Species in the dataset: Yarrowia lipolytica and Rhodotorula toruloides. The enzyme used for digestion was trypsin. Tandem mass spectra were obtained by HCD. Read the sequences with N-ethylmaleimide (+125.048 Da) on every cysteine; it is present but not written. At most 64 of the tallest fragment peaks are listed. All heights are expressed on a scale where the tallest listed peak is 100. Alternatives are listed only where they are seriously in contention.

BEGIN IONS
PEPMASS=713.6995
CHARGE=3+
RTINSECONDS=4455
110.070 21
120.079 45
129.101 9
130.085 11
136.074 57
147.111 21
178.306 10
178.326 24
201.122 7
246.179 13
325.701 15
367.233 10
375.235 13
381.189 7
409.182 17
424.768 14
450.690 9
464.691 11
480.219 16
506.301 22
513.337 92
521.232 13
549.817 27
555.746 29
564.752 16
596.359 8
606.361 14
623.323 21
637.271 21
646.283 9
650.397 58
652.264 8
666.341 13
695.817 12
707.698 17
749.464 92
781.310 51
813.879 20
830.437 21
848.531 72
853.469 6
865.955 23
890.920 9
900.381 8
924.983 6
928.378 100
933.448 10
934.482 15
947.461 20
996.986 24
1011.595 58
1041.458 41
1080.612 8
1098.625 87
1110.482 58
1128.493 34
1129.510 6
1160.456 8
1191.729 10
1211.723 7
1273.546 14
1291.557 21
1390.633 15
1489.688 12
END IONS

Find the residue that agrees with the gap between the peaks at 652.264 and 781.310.
Subtraction gives 129.046, which matches the residue mass of glutamate (E) (129.043).

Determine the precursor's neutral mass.
That works out to 2138.077 Da: (m/z − 1.00728) × 3.

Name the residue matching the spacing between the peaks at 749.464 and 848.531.
Observed difference: 99.067. Matching residue: valine (V). Residue mass: 99.068.

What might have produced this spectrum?
AAEHAGDEFLSYVVHPGLVK [0.99]

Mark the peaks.
147.111 -> y1, 246.179 -> y2, 513.337 -> y5, 650.397 -> y6, 325.701 -> y6(2+), 749.464 -> y7, 375.235 -> y7(2+), 848.531 -> y8, 424.768 -> y8(2+), 1011.595 -> y9, 506.301 -> y9(2+), 1098.625 -> y10, 549.817 -> y10(2+), 1211.723 -> y11, 606.361 -> y11(2+), 830.437 -> y15(2+), 865.955 -> y16(2+), 934.482 -> y17(2+), 623.323 -> y17(3+), 666.341 -> y18(3+), 409.182 -> b4, 480.219 -> b5, 652.264 -> b7, 781.310 -> b8, 928.378 -> b9, 464.691 -> b9(2+), 1041.458 -> b10, 521.232 -> b10(2+), 1128.493 -> b11, 564.752 -> b11(2+), 1291.557 -> b12, 646.283 -> b12(2+), 1390.633 -> b13, 695.817 -> b13(2+), 1489.688 -> b14, 813.879 -> b15(2+), 890.920 -> b17(2+), 947.461 -> b18(2+), 996.986 -> b19(2+), 129.101 -> y1-18, 130.085 -> y1-17, 1080.612 -> y10-18, 1110.482 -> b11-18, 555.746 -> b11-18(2+), 1273.546 -> b12-18, 637.271 -> b12-18(2+), 381.189 -> a4, 900.381 -> a9, 707.698 -> prec-18(3+), 201.122 -> int(LS), 367.233 -> int(PGLV), 110.070 -> imm H, 120.079 -> imm F, 136.074 -> imm Y